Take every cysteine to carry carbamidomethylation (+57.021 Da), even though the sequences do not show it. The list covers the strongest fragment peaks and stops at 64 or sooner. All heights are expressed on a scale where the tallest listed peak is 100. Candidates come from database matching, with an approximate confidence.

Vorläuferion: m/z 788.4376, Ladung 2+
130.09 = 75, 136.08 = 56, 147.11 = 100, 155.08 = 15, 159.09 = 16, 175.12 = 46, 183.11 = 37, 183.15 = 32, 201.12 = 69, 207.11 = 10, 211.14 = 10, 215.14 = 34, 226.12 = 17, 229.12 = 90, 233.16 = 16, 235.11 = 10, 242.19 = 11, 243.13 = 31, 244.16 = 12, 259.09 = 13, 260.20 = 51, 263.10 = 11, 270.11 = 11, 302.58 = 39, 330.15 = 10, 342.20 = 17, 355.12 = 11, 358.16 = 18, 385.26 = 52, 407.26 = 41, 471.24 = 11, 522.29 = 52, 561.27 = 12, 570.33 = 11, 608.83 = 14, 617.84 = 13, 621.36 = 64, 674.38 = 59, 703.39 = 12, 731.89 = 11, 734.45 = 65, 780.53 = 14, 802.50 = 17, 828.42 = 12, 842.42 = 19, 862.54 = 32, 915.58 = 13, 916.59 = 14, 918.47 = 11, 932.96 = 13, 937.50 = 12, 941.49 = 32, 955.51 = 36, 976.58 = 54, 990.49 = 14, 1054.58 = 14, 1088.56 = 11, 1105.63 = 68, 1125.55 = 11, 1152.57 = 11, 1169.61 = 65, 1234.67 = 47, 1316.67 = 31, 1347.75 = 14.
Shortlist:
- LDLEENKIVDFIK (high, 99%)
Theoretical neutral mass: 1574.8556 Da
Matched intensity: 68%
Backbone bonds with an ion: 12 of 12
Fragment assignments:
130.09 = 75 (y(1)-NH3), 136.08 = 56 (unknown), 147.11 = 100 (y(1)), 155.08 = 15 (unknown), 159.09 = 16 (unknown), 175.12 = 46 (unknown), 183.11 = 37 (unknown), 183.15 = 32 (unknown), 201.12 = 69 (a(2)), 207.11 = 10 (unknown), 211.14 = 10 (unknown), 215.14 = 34 (int(LE-CO)), 226.12 = 17 (unknown), 229.12 = 90 (b(2)), 233.16 = 16 (unknown), 235.11 = 10 (int(DF-CO)), 242.19 = 11 (y(2)-H2O), 243.13 = 31 (int(LE)), 244.16 = 12 (unknown), 259.09 = 13 (int(EE)), 260.20 = 51 (y(2)), 263.10 = 11 (int(DF)), 270.11 = 11 (unknown), 302.58 = 39 (unknown), 330.15 = 10 (unknown), 342.20 = 17 (b(3)), 355.12 = 11 (unknown), 358.16 = 18 (int(DLE)), 385.26 = 52 (unknown), 407.26 = 41 (y(3)), 471.24 = 11 (b(4)), 522.29 = 52 (y(4)), 561.27 = 12 (unknown), 570.33 = 11 (unknown), 608.83 = 14 (y(10)-H2O++), 617.84 = 13 (y(10)++), 621.36 = 64 (y(5)), 674.38 = 59 (y(11)++), 703.39 = 12 (unknown), 731.89 = 11 (y(12)++), 734.45 = 65 (y(6)), 780.53 = 14 (unknown), 802.50 = 17 (unknown), 828.42 = 12 (unknown), 842.42 = 19 (b(7)), 862.54 = 32 (y(7)), 915.58 = 13 (unknown), 916.59 = 14 (unknown), 918.47 = 11 (unknown), 932.96 = 13 (unknown), 937.50 = 12 (b(8)-H2O), 941.49 = 32 (unknown), 955.51 = 36 (b(8)), 976.58 = 54 (y(8)), 990.49 = 14 (unknown), 1054.58 = 14 (b(9)), 1088.56 = 11 (unknown), 1105.63 = 68 (y(9)), 1125.55 = 11 (unknown), 1152.57 = 11 (b(10)-NH3), 1169.61 = 65 (b(10)), 1234.67 = 47 (y(10)), 1316.67 = 31 (b(11)), 1347.75 = 14 (y(11)).

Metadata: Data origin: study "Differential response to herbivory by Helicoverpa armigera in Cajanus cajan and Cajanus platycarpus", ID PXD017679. Source species: Cajanus cajan. Experimental condition: material: leaf. Proteolytic enzyme: trypsin. Measurements were performed with Q Exactive HF as the instrument.